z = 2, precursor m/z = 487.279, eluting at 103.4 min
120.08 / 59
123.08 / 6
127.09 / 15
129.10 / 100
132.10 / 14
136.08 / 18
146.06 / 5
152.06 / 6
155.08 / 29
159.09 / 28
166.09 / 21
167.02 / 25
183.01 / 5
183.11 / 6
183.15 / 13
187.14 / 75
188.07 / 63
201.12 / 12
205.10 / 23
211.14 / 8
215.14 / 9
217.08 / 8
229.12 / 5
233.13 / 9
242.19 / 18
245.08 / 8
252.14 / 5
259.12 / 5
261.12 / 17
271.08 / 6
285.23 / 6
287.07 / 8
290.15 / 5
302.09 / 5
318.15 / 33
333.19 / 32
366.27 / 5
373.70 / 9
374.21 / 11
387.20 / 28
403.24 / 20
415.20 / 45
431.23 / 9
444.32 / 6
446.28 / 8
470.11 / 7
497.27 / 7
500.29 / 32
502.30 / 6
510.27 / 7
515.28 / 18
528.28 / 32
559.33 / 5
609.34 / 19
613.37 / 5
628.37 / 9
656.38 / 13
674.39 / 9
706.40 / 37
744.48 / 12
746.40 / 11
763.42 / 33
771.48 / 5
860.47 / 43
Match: LPGPYIKW (confidence 99%)
Modified residues: none; Elemental formula: C50H72N10O10; Calculated mass: 972.5433 Da; Explained intensity: 41%; Backbone bonds with an ion: 7 of 7; Protein: Inosine triphosphate pyrophosphatase (ITPA, Q9BY32); Protein's organism: Homo sapiens; Order not shown by the fragments: none
Fragment annotation: 136.08 = imm(Y); 159.09 = imm(W); 183.15 = a(2); 205.10 = y(1); 211.14 = b(2); 252.14 = int. PGP; 318.15 = int. GPY; 333.19 = y(2); 373.70 = y(6)-NH3²⁺; 374.21 = int. PYI; 415.20 = int. PGPY; 431.23 = int. GPYI; 446.28 = y(3); 500.29 = a(5); 502.30 = int. PYIK; 510.27 = b(5)-H2O; 528.28 = b(5); 609.34 = y(4); 656.38 = int. PGPYIK; 706.40 = y(5); 746.40 = y(6)-NH3; 763.42 = y(6); 860.47 = y(7)

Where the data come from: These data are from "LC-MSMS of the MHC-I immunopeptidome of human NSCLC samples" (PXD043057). The sample derives from Homo sapiens. Frozen tumor tissue homogenized in CHAPS lysis buffer; MHC I complexes immunoprecipitated with W6/32 antibody beads, acid-eluted, peptides desalted on C18 stage tips; label-free nanoLC-MS/MS (C18, positive mode) on Q Exactive HF or Orbitrap Exploris 480. The sample: material: lung tumor tissue; clinical group: non-small cell lung carcinoma; extract: MHC class I immunoprecipitation (W6/32), eluted peptides. Proteolytic digestion was not part of the sample preparation.